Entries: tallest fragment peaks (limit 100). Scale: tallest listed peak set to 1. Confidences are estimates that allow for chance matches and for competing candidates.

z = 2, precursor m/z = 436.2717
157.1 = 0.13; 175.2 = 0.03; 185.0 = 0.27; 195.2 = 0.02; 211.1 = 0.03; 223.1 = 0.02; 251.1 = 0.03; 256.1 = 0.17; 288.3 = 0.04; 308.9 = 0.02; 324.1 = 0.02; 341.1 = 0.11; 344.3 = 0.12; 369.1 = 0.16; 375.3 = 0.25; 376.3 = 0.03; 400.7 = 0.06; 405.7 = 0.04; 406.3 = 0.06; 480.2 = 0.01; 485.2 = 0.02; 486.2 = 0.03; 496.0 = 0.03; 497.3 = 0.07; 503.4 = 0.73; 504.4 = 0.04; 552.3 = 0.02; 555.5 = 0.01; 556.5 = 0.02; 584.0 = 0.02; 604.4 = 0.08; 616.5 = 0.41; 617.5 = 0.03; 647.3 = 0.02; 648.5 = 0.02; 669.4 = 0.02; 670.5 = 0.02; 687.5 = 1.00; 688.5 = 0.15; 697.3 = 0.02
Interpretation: ALAIQSLR
How sure: 99%
Modified residues: none
Formula: C38H70N12O11
Monoisotopic mass: 870.5287 Da
Error: +0.2 ppm
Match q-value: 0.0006
Source protein: DNA polymerase I (polA, O34996)
Residues: 455-462
Protein's organism: Bacillus subtilis
Stretches of unproven order: A1-L2
What each peak is:
157.1 a2 or y1-H2O
175.2 y1
185.0 b2
256.1 b3
288.3 y2
344.3 y6^2+
369.1 b4
375.3 y3
376.3 y3 13C
486.2 y4-NH3
497.3 b5
503.4 y4
504.4 y4 13C
556.5 a6
616.5 y5
617.5 y5 13C
687.5 y6
688.5 y6 13C
697.3 b7

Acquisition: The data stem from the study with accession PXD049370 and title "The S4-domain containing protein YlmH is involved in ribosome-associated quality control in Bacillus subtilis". The material is from Bacillus subtilis subsp. subtilis str. 168. Experimental condition: strain: 168; material: cells; medium: LB; extract: anti-FLAG affinity pull-down, in-gel tryptic digest. Proteolytic enzyme: trypsin. The mass spectrometer used for acquisition was Q Exactive Plus. Expect fragment mass errors of up to 0.5 m/z.